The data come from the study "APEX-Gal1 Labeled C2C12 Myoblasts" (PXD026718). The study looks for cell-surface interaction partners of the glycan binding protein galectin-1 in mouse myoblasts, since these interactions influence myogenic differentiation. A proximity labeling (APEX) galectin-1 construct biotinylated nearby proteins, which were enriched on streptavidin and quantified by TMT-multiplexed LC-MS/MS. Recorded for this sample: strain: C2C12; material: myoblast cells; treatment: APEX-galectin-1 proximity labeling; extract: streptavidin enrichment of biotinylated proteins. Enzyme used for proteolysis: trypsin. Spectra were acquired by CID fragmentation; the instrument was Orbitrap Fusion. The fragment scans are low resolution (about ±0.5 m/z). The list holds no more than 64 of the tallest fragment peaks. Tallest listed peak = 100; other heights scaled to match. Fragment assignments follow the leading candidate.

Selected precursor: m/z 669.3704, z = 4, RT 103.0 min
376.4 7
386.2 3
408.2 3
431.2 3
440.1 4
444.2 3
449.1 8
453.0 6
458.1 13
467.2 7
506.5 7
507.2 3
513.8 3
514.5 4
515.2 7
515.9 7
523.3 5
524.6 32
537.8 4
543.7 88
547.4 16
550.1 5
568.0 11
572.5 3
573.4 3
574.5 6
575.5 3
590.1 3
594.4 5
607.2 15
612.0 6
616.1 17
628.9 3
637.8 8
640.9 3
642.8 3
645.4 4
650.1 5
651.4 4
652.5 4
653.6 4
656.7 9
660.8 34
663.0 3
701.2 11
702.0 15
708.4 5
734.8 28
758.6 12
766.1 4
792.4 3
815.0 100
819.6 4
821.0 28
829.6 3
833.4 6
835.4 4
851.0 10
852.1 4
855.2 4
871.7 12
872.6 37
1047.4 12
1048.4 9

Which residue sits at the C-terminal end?
That is lysine (K).

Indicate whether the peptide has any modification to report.
Yes. Present: a TMT 6/10/11-plex tag on K7 and a TMT 6/10/11-plex tag on K21.

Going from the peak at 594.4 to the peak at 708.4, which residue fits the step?
The interval measures 114.0 and matches asparagine (N), residue mass 114.0.

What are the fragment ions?
* 449.1 = y10(3+)
* 523.3 = y2
* 524.6 = b8(2+)
* 543.7 = y13(3+)
* 547.4 = a6
* 594.4 = y3
* 637.8 = b10(2+)
* 656.7 = b17(3+) or b11-18(2+)
* 701.2 = y15(3+) or y11(2+)
* 708.4 = y4
* 734.8 = y16(3+)
* 766.1 = y12(2+)
* 821.0 = y19(3+)
* 1047.4 = b8
* 1048.4 = b8+i

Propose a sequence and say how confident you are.
  LTSTATK[TMT6plex]DPEGFVGHPVNAFK[TMT6plex]	almost certain, 99%

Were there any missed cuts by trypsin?
Yes; the enzyme missed 1, after K7.

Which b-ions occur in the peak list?
b8 and b10.